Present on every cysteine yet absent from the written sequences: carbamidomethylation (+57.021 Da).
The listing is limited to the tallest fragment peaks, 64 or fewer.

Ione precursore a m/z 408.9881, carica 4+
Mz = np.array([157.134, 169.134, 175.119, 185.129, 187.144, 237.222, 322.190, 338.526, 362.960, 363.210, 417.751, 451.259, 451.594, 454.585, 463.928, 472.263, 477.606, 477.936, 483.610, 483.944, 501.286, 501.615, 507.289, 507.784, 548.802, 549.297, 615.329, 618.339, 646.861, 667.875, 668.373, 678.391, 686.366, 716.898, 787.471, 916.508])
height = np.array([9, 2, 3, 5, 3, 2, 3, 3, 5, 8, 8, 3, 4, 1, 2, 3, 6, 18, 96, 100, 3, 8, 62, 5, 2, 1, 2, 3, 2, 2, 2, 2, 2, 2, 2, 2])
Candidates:
* IAPVRFDREKVFR, 99%
Theoretical neutral mass: 1631.9260 Da | Intensity explained: 83% | Cleavages seen: 8 of 12 | Precursor neutral mass: 1631.923 Da | Stretches of unproven order: V4-R5, F6-D7, E9-V11
Fragment annotation: y(1) at 175.119; y(2) at 322.190; y(5) at 678.391; y(6)++ at 417.751; y(8)++ at 548.802; y(10)+++ at 451.259; y(11)+++ at 483.610; y(11)++++ at 362.960; y(12)+++ at 507.289; b(2) at 185.129; y(9)-NH3++ at 618.339; y(10)-NH3++ at 667.875; a(2) at 157.134; internal PVRFD at 615.329; y(11)++++ isotope at 363.210; y(10)+++ isotope at 451.594; y(11)+++ isotope at 483.944; y(10)-NH3++ isotope at 668.373

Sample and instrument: The specimen is from Homo sapiens. The technique used to fragment the peptides was HCD.